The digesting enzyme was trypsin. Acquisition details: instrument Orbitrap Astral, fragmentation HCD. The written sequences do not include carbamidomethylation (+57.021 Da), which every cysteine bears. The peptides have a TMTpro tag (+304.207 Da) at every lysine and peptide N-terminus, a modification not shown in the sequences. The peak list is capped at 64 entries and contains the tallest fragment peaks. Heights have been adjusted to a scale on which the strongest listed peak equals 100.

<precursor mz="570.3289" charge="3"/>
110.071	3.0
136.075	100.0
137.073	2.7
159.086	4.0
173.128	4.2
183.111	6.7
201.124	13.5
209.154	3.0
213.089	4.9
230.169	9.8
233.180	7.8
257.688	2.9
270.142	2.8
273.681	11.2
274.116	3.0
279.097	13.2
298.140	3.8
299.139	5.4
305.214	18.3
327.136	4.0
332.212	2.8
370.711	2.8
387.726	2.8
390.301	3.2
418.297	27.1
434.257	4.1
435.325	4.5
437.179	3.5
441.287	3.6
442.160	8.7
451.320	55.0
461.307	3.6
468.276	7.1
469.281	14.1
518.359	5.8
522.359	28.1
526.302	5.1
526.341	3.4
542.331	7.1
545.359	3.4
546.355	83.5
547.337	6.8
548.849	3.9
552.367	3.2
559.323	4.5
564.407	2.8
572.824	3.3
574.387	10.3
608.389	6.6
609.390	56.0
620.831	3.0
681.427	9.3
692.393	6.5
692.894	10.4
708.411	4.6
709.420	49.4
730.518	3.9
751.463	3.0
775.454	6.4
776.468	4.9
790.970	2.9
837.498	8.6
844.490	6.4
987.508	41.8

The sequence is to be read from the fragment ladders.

Precursor at m/z 570.3289 and 3+, hence neutral mass 1707.965 Da.

y ladder, read from the C-terminal end, beginning with water plus a proton (19.018):
y1 451.320: +432.302 = K(+304.21)
y2 522.359: +71.039 = A
y3 609.390: +87.031 = S
y5 837.498: +228.108 = a gap consistent with D + L/I, or E + V, or M + P
Spacing between the final y ion and MH+: 871.47 = an open gap

b-ion series, N-terminus onward, starting at 1.007 (a proton):
b1 418.297: +417.290 = L/I with the terminal +304.21
b2 546.355: +128.058 = Q
b3 709.420: +163.065 = Y
b5 987.508: +278.088 = a gap consistent with D + Y, or M + M(+15.99)

The complement of y 837.498 lies 163.06 from b 709.420: Y
The complement of y 837.498 lies 115.03 from b 987.508: D
The complement of y 609.390 lies 113.08 from b 987.508: L/I

LQYYDISAK is the matched peptide, and its calculated mass is 1707.969 Da. Caveat: nothing in these steps tells L from I.

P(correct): 0.99
Matched peaks:
immonium Y	136.075
internal-IS-28	173.128
internal-IS-18	183.111
internal-IS	201.124
internal-YD	279.097
internal-YY-28	299.139
intact tag	305.214
internal-YY	327.136
a1	390.301
b1	418.297
internal-YYD	442.160
y1	451.320
a2	518.359
y2	522.359
b2	546.355
y3	609.390
a3	681.427
b3-17	692.393
b3	709.420
y5	837.498
b5	987.508